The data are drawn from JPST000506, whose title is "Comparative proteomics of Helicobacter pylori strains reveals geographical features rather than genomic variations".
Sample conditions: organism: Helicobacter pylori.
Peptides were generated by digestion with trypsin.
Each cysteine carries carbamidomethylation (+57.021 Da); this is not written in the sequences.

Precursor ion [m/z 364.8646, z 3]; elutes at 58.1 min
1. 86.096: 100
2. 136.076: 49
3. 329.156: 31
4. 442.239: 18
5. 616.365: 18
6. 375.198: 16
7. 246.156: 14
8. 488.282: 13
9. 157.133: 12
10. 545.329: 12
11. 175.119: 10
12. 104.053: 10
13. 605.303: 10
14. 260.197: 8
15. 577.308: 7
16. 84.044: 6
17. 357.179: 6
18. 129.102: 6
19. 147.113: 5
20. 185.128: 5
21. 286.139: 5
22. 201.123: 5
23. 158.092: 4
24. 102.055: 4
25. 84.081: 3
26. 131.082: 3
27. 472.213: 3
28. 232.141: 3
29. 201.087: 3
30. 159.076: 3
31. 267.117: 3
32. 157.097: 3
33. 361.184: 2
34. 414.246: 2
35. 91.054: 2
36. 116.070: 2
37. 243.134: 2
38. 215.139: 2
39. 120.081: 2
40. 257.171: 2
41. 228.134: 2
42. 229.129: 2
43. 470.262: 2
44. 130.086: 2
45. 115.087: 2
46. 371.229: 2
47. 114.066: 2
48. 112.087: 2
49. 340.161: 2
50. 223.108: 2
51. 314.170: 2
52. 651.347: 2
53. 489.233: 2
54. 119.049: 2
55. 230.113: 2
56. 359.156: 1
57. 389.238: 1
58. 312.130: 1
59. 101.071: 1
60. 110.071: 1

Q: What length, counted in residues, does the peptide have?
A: Its length is 9 residues.

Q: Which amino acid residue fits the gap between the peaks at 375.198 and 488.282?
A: They sit 113.084 apart, and that matches leucine or isoleucine (L/I) (residue mass 113.084).

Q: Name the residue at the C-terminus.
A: Arginine, symbol R.

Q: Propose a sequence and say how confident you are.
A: RGDLYLEAR (99%)

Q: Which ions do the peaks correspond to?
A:
- y1+, 175.119
- y2+, 246.156
- y3+, 375.198
- y4+, 488.282
- y5+, 651.347
- b3+, 329.156
- b4+, 442.239
- b5+, 605.303
- y1-NH3+, 158.092
- y2-NH3+, 229.129
- b3-NH3+, 312.130
- a4+, 414.246
- a5+, 577.308
- int(EA), 201.087
- int(LE-CO), 215.139
- int(LE), 243.134
- int(GDL), 286.139
- int(LEA), 314.170
- E-H2O immonium, 84.044
- L/I immonium, 86.096
- E immonium, 102.055
- R-NH3 immonium, 112.087
- Y immonium, 136.076

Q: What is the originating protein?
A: Chaperone protein DnaJ (dnaJ, Q9ZJQ2, Helicobacter pylori), residues 238 to 246.